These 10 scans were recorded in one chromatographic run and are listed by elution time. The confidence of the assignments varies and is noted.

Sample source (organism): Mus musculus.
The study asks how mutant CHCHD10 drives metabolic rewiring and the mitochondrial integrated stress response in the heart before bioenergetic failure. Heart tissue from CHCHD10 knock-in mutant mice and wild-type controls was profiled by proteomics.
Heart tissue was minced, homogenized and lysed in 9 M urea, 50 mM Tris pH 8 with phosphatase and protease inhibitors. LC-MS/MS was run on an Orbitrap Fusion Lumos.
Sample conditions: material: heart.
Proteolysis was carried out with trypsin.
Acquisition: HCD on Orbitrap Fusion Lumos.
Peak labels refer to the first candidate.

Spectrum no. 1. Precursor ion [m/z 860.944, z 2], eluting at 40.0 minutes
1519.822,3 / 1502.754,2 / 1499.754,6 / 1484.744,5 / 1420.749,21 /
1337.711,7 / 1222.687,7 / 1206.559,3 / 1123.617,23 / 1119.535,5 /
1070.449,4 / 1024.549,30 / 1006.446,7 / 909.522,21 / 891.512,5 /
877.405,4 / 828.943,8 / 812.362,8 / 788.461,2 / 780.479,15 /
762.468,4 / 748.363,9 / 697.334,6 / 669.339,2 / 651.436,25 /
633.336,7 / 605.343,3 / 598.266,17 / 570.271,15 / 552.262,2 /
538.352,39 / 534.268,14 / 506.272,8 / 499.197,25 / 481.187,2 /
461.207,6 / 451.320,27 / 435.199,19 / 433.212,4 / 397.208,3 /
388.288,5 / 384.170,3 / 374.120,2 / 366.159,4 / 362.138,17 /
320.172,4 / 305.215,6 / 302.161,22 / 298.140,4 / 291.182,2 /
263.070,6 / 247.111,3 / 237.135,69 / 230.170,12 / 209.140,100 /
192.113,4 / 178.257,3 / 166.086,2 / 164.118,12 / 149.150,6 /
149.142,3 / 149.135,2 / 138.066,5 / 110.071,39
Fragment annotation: y1 (451.320), y2 (538.352), y3 (651.436), y4 (780.479), y5 (909.522), y6 (1024.549), y7 (1123.617), y8 (1222.687), y9 (1337.711), y10 (1484.744), b2 (237.135), b3 (384.170), b4 (499.197), b5 (598.266), b6 (697.334), b7 (812.362), b9 (1070.449), y4-H2O (762.468), y5-H2O (891.512), y10-CH4SO (1420.749), y11-CH4SO (1519.822), b3-CH4SO (320.172), b3-H2O (366.159), b4-CH4SO (435.199), b4-H2O (481.187), b5-CH4SO (534.268), b6-CH4SO (633.336), b7-CH4SO (748.363), b8-CH4SO (877.405), b9-CH4SO (1006.446), b10-CH4SO (1119.535), b11-CH4SO (1206.559), a2 (209.140), a5 (570.271), a6 (669.339), precursor-CH4SO²⁺ (828.943), int VM(ox) (247.111), int M(ox)D (263.070), int VM(ox)D (362.138), int DEE (374.120), int VM(ox)DV (461.207), H immonium (110.071), whole tag (305.215)
Proposed peptide: HVM(ox)DVVDEELSK(tmtpro) - almost certain

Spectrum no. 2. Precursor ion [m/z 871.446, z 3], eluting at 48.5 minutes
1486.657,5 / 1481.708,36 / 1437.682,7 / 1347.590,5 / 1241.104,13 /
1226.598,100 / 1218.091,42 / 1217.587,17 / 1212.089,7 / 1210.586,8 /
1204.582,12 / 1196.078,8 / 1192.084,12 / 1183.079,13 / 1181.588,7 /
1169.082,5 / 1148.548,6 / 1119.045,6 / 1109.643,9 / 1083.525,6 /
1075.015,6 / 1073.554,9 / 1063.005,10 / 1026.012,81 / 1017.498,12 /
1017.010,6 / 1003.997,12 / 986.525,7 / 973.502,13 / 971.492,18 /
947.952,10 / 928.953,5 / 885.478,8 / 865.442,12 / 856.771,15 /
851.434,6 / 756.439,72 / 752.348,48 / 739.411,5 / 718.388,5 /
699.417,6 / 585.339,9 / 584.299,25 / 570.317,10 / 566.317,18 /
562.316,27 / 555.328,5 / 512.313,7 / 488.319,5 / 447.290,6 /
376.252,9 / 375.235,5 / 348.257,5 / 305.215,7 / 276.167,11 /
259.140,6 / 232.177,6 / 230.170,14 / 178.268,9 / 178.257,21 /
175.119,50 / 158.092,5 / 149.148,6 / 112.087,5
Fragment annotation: y1 (175.119), y2 (276.167), y3 (375.235), y4 (488.319), y6 (699.417), y7 (756.439), y8 (885.478), y9 (986.525), y10 (1073.554), y13 (1481.708), y15²⁺ (1026.012), y16²⁺ (1083.525), y17²⁺ (1119.045), b1 (376.252), b2 (447.290), b3 (562.316), b5²⁺ (566.317), b11²⁺ (928.953), b14²⁺ (1063.005), b16²⁺ (1169.082), y1-NH3 (158.092), y2-NH3 (259.140), y5-NH3 (585.339), y7-NH3 (739.411), y15-H2O²⁺ (1017.010), y15-NH3²⁺ (1017.498), y16-NH3²⁺ (1075.015), a1 (348.257), precursor-H2O³⁺ (865.442), int K(tmtpro)D(na) (570.317), R-NH3 immonium (112.087), whole tag (305.215)
Proposed peptide: (tmtpro)-AADK(tmtpro)DTC(cam)FSTEGPNLVTR, carrying a sodium ion in place of a proton (+21.982 Da) at an undetermined site - highly likely

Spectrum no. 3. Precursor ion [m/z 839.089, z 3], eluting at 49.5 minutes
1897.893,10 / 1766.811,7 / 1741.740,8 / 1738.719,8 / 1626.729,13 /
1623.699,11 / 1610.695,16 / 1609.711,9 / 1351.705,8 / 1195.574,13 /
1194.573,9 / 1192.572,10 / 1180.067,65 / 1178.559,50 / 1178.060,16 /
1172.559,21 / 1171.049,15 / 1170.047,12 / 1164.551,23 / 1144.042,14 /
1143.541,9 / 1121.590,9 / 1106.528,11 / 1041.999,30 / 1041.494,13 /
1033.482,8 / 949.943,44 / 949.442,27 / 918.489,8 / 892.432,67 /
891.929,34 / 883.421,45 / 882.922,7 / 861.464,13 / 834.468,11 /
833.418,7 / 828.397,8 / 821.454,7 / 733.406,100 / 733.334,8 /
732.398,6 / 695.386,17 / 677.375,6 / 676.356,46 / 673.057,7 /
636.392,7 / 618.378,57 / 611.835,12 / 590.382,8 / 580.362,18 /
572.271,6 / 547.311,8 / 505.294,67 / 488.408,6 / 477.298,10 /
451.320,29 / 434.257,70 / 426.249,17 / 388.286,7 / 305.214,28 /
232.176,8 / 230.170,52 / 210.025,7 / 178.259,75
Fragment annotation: y1 (451.320), y2 (580.362), y3 (695.386), y4²⁺ (426.249), y6²⁺ (547.311), y7²⁺ (611.835), y8 (1351.705), y8²⁺ (676.356), y12²⁺ (891.929), y13 (1897.893), y13²⁺ (949.442), y15²⁺ (1041.494), b1 (434.257), b2 (505.294), b3 (618.378), b4 (733.406), b5 (861.464), b6 (918.489), b8 (1164.551), y3-H2O (677.375), y4-NH3 (834.468), y12-H2O²⁺ (882.922), y12-NH3²⁺ (883.421), a2 (477.298), a3 (590.382), precursor-NH3³⁺ (833.418), whole tag (305.214), y12²⁺+i (892.432), y13²⁺+i (949.943), y15²⁺+i (1041.999)
Proposed peptide: (tmtpro)-EAIN(deam)QGMDEELERDEK(tmtpro) - almost certain

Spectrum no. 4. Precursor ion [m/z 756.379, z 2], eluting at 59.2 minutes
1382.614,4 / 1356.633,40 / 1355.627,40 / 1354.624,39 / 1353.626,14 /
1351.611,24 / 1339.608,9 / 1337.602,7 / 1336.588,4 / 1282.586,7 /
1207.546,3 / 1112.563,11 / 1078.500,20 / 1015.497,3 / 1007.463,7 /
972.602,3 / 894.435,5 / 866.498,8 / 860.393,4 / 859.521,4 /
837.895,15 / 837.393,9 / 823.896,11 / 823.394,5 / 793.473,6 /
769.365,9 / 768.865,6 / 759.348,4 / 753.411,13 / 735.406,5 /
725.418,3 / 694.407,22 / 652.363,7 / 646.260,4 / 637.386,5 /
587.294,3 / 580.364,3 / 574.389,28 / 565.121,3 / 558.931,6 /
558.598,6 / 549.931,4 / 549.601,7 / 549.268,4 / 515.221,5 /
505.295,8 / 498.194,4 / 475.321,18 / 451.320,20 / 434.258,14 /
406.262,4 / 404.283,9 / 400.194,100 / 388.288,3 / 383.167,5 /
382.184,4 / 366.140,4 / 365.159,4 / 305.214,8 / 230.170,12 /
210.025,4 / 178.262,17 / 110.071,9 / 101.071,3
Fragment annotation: y3 (400.194), y4 (515.221), y5 (646.260), y6 (759.348), y7 (860.393), y8 (1007.463), y9 (1078.500), b1 (434.258), b2 (505.295), b3 (652.363), b4 (753.411), b5 (866.498), b7 (1112.563), y3-H2O (382.184), y3-NH3 (383.167), y4-NH3 (498.194), b4-H2O (735.406), a1 (406.262), a4 (725.418), Q immonium (101.071), whole tag (305.214)
Proposed peptide: (tmtpro)-EAFTIMDQN(-nh3)R - about even; or (tmtpro)-EAFTIMDQ(-nh3)NR - less likely
Localization is not certain.

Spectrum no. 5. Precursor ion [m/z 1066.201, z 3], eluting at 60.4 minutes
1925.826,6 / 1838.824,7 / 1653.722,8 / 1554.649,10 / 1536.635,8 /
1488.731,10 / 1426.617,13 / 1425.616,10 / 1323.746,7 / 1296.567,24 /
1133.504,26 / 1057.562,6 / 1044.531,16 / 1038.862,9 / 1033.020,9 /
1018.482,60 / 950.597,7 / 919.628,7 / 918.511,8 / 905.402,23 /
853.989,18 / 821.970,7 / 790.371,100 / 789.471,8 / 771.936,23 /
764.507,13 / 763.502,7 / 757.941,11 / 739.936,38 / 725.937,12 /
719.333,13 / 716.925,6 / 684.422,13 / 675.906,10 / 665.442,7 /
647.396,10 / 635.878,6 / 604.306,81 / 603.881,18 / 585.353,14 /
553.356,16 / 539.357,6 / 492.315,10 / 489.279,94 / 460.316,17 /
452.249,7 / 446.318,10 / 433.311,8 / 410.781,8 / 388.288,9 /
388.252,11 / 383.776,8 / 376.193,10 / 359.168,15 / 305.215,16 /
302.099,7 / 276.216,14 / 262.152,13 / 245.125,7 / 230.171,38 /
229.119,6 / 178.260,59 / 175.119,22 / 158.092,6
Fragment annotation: y1 (175.119), y2 (262.152), y3 (376.193), y4 (489.279), y5 (604.306), y6 (719.333), y7 (790.371), y8 (905.402), y9 (1018.482), y10 (1133.504), y11 (1296.567), y12 (1425.616), y13 (1554.649), y14 (1653.722), y16 (1838.824), y17 (1925.826), b1 (452.249), b3²⁺ (492.315), b4²⁺ (585.353), b5²⁺ (635.878), b8²⁺ (771.936), y1-NH3 (158.092), y2-NH3 (245.125), y3-NH3 (359.168), y13-H2O (1536.635), b3-CH4SO (919.628), precursor-CH4SO³⁺ (1044.531), int VE (229.119), int DAD (302.099), whole tag (305.215), y12+i (1426.617)
Proposed peptide: (tmtpro)-M(ox)K(tmtpro)VWTSGQVEEYDLDADDINSR selected as M+1 - almost certain

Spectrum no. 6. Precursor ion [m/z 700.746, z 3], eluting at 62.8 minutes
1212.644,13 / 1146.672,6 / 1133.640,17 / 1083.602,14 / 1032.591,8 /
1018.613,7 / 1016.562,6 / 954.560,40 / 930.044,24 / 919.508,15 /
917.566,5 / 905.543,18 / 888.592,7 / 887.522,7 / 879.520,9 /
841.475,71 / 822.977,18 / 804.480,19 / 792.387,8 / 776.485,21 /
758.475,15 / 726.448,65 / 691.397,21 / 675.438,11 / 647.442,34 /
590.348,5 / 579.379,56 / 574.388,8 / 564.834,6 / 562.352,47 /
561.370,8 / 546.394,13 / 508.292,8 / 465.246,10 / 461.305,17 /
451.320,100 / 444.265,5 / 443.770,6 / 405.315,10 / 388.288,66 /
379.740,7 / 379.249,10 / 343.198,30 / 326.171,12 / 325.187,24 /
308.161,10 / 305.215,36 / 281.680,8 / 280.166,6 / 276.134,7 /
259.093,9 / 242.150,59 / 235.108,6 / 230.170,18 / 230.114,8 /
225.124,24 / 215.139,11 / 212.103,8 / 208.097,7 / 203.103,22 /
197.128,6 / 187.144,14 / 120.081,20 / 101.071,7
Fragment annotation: y1 (451.320), y2 (579.379), y3 (726.448), y4 (841.475), y5 (954.560), y6 (1083.602), y7 (1212.644), y8²⁺ (822.977), y9²⁺ (879.520), y10²⁺ (930.044), b2 (242.150), b3 (343.198), b5 (888.592), b7 (1146.672), y2-H2O (561.370), y2-NH3 (562.352), y2-NH3²⁺ (281.680), b2-NH3 (225.124), b3-H2O (325.187), b3-NH3 (326.171), b7-H2O²⁺ (564.834), int TL-CO (187.144), int TL-H2O (197.128), int QT-H2O (212.103), int TL (215.139), int QT (230.114), int EE (259.093), int FQ (276.134), int LK(tmtpro) (546.394), int TLK(tmtpro) (647.442), int LK(tmtpro)E (675.438), int K(tmtpro)EE (691.397), int TLK(tmtpro)E (776.485), int LK(tmtpro)EE (804.480), Q immonium (101.071), F immonium (120.081), whole tag (305.215)
Proposed peptide: LQTLK(tmtpro)EELDFQK(tmtpro) - almost certain

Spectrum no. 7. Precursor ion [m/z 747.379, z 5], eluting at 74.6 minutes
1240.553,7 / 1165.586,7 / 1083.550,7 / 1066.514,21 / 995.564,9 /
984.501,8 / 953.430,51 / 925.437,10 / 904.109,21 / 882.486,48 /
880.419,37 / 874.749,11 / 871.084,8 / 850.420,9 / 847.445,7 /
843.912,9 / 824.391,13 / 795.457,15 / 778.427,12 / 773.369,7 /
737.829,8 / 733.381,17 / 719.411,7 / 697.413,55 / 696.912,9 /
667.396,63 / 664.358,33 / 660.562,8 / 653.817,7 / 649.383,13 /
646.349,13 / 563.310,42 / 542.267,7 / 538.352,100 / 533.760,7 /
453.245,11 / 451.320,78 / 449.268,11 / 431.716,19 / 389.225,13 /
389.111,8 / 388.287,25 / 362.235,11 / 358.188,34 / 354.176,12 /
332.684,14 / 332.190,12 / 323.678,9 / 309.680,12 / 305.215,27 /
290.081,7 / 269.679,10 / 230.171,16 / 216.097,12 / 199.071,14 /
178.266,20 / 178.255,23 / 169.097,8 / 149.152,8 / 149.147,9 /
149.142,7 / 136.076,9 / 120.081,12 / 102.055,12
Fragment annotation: y1 (451.320), y2 (538.352), y2²⁺ (269.679), y3 (667.396), y4 (795.457), y5 (882.486), y6 (995.564), b1 (362.235), b2 (449.268), b3 (563.310), b4 (664.358), b5 (824.391), b6 (953.430), b7 (1066.514), b8 (1165.586), y3-H2O (649.383), y4-NH3 (778.427), y4-H2O²⁺ (389.225), b4-H2O (646.349), a6 (925.437), int PA (169.097), int NT (216.097), int C(cam)E (290.081), int PAAN (354.176), int PAANV (453.245), E immonium (102.055), F immonium (120.081), whole tag (305.215)
Proposed peptide: (tmtpro)-GSNTC(cam)ELVFEDC(cam)K(tmtpro)VPAANVLSQESK(tmtpro) with a calcium ion in place of two protons (+37.947 Da) (unlocalised) - highly likely

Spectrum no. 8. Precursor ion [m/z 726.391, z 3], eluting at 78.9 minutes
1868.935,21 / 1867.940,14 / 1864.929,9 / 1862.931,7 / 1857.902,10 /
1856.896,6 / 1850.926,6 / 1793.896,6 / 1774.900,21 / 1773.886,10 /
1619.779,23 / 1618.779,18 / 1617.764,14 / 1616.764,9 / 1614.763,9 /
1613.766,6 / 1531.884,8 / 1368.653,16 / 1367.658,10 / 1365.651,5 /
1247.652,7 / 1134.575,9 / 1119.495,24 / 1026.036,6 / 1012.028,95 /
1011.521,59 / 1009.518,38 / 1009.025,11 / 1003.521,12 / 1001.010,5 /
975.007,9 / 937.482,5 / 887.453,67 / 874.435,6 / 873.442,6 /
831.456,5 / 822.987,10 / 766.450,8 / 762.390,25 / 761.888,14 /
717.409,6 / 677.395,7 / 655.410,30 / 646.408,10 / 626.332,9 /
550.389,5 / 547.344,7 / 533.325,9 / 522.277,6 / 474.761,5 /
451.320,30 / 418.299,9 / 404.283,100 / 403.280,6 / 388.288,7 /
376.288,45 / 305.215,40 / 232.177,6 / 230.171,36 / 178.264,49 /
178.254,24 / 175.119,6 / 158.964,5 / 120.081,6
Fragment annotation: y1 (451.320), y3 (655.410), y6²⁺ (474.761), y8 (1134.575), y9 (1247.652), y14 (1773.886), y14²⁺ (887.453), b1 (404.283), b4 (717.409), b5 (831.456), a1 (376.288), F immonium (120.081), whole tag (305.215), y14+i (1774.900)
Proposed peptide: (tmtpro)-VPSENVLGEVGDGFK(tmtpro) with a sodium ion in place of a proton (+21.982 Da) (unlocalised) - highly likely

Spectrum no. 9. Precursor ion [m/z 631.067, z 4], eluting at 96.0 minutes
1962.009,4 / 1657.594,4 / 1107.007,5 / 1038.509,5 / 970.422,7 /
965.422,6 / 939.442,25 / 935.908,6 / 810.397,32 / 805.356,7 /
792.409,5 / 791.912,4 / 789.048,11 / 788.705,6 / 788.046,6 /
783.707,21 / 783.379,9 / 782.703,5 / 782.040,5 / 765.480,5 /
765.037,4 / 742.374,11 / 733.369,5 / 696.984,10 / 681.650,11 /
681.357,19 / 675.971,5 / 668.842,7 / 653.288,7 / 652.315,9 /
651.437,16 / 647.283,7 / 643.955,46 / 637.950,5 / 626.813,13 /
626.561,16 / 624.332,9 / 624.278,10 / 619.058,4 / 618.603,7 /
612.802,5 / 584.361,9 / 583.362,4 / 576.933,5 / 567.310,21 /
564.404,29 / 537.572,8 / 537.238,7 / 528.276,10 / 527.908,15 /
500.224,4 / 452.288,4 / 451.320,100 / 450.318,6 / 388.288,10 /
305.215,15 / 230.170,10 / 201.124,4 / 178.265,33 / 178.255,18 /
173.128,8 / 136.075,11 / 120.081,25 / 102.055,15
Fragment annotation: y1 (451.320), y2 (564.404), y3 (651.437), y4 (765.480), y9²⁺ (668.842), y10²⁺ (742.374), y11²⁺ (791.912), b1 (452.288), b2 (567.310), b3 (624.332), b4 (681.357), b5 (810.397), b6 (939.442), b7 (1038.509), y10-H2O²⁺ (733.369), precursor-H2O⁴⁺ (626.561), precursor-NH3⁴⁺ (626.813), int LS-CO (173.128), int LS (201.124), E immonium (102.055), F immonium (120.081), whole tag (305.215), y11²⁺+i (792.409)
Proposed peptide: (tmtpro)-FDGGEEVFLSGEFNSLK(tmtpro) and a calcium ion in place of two protons (+37.947 Da), position not fixed by the fragments - highly likely

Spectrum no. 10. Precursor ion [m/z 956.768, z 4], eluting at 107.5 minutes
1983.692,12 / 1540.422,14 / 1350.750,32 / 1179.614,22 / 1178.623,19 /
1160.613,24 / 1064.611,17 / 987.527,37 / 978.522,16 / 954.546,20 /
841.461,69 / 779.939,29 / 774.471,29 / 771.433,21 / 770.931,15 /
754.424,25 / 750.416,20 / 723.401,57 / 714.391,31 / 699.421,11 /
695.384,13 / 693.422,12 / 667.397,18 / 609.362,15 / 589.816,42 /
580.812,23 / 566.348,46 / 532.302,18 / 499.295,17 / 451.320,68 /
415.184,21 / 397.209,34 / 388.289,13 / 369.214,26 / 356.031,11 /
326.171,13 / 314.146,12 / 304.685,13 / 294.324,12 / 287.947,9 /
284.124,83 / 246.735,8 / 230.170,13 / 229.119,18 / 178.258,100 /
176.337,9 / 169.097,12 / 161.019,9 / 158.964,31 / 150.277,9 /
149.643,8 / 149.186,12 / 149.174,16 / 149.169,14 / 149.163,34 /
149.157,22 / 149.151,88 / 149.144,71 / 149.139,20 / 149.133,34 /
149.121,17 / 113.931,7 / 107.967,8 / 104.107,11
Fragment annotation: y1 (451.320), y2 (566.348), y3 (667.397), y4 (754.424), y5 (841.461), y6 (954.546), y10 (1350.750), b2 (499.295), b7²⁺ (532.302), b8 (1178.623), b8²⁺ (589.816), b11²⁺ (723.401), b12²⁺ (779.939), b8-H2O (1160.613), b8-H2O²⁺ (580.812), b11-H2O²⁺ (714.391), b12-H2O²⁺ (770.931), b12-NH3²⁺ (771.433), b16-NH3²⁺ (978.522), b20-NH3²⁺ (1179.614), int PAD (284.124), int LDP (326.171), int PADI (397.209), int LDAD (415.184), int PLGILD (609.362)
Proposed peptide: (tmtpro)-GHH(ox)VAQLDPLGILDADLDSSVPADIISSTDK(tmtpro) - less likely